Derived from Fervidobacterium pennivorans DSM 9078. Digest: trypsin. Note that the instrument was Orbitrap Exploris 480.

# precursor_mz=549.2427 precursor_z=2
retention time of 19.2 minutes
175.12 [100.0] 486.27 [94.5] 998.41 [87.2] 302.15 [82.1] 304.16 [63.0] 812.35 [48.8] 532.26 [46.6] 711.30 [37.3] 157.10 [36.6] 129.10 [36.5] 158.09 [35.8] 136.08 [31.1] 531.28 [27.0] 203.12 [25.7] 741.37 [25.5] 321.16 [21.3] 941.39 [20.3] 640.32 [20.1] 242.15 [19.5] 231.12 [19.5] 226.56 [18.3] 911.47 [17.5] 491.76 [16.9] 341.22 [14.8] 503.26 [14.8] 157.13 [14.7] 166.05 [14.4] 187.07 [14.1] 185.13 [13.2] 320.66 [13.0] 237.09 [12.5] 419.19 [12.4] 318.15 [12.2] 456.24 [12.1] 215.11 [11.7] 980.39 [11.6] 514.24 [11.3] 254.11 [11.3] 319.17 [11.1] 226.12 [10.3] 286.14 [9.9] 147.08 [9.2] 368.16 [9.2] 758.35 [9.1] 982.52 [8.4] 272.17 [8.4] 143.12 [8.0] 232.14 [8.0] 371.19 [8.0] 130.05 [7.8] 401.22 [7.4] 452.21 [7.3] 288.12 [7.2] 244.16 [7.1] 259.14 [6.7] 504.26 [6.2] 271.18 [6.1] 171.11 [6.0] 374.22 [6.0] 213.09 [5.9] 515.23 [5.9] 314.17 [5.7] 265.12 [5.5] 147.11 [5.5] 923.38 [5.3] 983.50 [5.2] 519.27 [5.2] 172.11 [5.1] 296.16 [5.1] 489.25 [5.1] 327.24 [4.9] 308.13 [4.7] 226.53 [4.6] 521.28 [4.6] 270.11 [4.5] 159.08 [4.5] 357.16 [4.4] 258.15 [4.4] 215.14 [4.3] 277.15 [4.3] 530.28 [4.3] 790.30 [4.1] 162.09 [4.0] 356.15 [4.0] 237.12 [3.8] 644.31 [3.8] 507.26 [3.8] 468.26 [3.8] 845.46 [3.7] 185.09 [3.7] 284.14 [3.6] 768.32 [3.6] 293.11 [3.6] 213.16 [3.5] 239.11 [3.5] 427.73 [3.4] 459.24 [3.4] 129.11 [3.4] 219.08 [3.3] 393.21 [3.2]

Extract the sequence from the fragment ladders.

The uncharged mass of the precursor at m/z 549.2427 (2+) is 1096.471 Da.

y series, C-terminal residue first, counted from water plus a proton (19.018):
y1 175.12: +156.10 = R
y2 304.16: +129.04 = E
y3 419.19: +115.03 = D
y5 711.30: +292.11 = a gap (could be E + Y, in either order)
y6 812.35: +101.05 = T
y7 941.39: +129.04 = E
y8 998.41: +57.02 = G
Mass difference, last y ion to MH+: 99.07 = V

Take a proton (1.007) as the start and read the b series from the N-terminus:
b ion 157.10: +156.09 = a gap (could be R, or G + V, in either order)
b ion 286.14: +129.04 = E

So far the sequence reads VGET[292.11]DER, with masses in place of the unread parts.

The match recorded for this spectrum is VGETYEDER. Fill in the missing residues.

YE accounts for the 292.11 gap (calc. 292.106).
Its calculated mass is 1096.467 Da, and the precursor gives 1096.471.

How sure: confident, 99%
Assignments:
m/z 129.10: a2
m/z 129.11: imm R
m/z 136.08: imm Y
m/z 157.10: b2
m/z 158.09: y1-NH3
m/z 175.12: y1
m/z 258.15: a3
m/z 270.11: int. GET-H2O
m/z 286.14: b3
m/z 288.12: int. GET
m/z 304.16: y2
m/z 356.15: y5^2+
m/z 419.19: y3
m/z 711.30: y5
m/z 812.35: y6
m/z 941.39: y7
m/z 980.39: y8-H2O
m/z 998.41: y8